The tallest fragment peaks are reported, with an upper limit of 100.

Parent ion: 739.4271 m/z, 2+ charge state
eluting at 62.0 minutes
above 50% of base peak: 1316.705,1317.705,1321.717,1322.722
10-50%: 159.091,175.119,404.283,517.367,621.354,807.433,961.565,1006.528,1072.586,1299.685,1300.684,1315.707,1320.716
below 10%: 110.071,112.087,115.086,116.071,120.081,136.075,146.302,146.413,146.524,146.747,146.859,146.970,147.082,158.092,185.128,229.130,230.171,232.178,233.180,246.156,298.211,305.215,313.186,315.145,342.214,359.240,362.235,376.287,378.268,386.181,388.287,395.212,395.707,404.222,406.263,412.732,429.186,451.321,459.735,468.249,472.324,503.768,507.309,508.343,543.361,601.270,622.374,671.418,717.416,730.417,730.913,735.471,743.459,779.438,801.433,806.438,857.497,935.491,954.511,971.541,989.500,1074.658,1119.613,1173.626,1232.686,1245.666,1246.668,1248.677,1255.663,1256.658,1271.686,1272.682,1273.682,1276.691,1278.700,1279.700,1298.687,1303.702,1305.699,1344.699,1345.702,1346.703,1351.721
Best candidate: (tmtpro)-TTNWQALLAR
Est. probability: 0.99
Close rivals: none in contention
PTMs: a TMTpro tag on the N-terminus | Elemental formula: C60[13C]7H109N17[15N]2O18 | Theoretical neutral mass: 1476.8374 Da | Explained intensity: 26% | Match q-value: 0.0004 | Protein match: Serine/threonine-protein kinase N3 (PKN3, Q6P5Z2) | Residues: 820-829 | Order not shown by the fragments: none
Annotation: 112.087 -> immonium R-NH3, 158.092 -> y1-NH3, 159.091 -> immonium W, 175.119 -> y1, 229.130 -> y2-NH3, 246.156 -> y2, 298.211 -> ALL internal, 305.215 -> whole tag, 313.186 -> QAL internal, 342.214 -> y3-NH3, 359.240 -> y3, 378.268 -> a1, 386.181 -> WQA internal, 406.263 -> b1, 429.186 -> NWQ internal, 472.324 -> y4, 507.309 -> b2, 543.361 -> y5, 621.354 -> b3, 671.418 -> y6, 730.417 -> precursor-H2O++, 730.913 -> precursor-NH3++, 779.438 -> a4, 807.433 -> b4, 857.497 -> y7, 935.491 -> b5, 954.511 -> y8-NH3, 971.541 -> y8, 989.500 -> b6-NH3, 1006.528 -> b6, 1072.586 -> y9, 1119.613 -> b7, 1232.686 -> b8

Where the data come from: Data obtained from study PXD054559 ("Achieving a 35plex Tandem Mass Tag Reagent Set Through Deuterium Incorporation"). Sampled organism(s): Homo sapiens. Proteins were proteolysed with trypsin. Fragmentation type: HCD.